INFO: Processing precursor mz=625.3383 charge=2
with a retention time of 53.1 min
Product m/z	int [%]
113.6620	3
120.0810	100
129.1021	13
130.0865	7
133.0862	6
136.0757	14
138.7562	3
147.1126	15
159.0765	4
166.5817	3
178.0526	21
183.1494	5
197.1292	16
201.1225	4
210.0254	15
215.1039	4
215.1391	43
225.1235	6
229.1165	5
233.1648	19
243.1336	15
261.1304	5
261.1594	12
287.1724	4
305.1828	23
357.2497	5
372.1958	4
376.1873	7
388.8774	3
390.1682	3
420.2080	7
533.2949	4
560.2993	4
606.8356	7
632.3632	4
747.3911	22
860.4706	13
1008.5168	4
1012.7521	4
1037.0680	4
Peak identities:
- 120.08: Imm-F
- 129.10: y1-H2O
- 130.09: y1-NH3
- 147.11: y1
- 159.08: internal GT
- 201.12: internal LD-CO
- 215.10: internal DV
- 215.14: a2
- 225.12: b2-H2O
- 229.12: internal LD
- 233.16: internal LF-CO
- 243.13: b2
- 261.16: internal LF
- 287.17: y3-H2O
- 305.18: y3
- 372.20: b3-H2O
- 376.19: internal FLD
- 420.21: y4
- 533.29: y5
- 632.36: y6
- 747.39: y7
- 860.47: y8
Assignment: Q[+0.9840]LFLDVLDGTK [99%]
Modified residues: deamidation on Q1
Monoisotopic mass: 1248.6602 Da
Precursor mass error: +1.5 ppm
Cleavages seen: 8 of 10
From protein: Nucleoporin NUP188 (NUP188, Q5SRE5)
Residues: 1131-1141
Taxon: Homo sapiens
Order not fixed by the main ion series: Q1-L2, G9-T10

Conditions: The sample derives from Homo sapiens. The protease used was trypsin. Fragmented using HCD.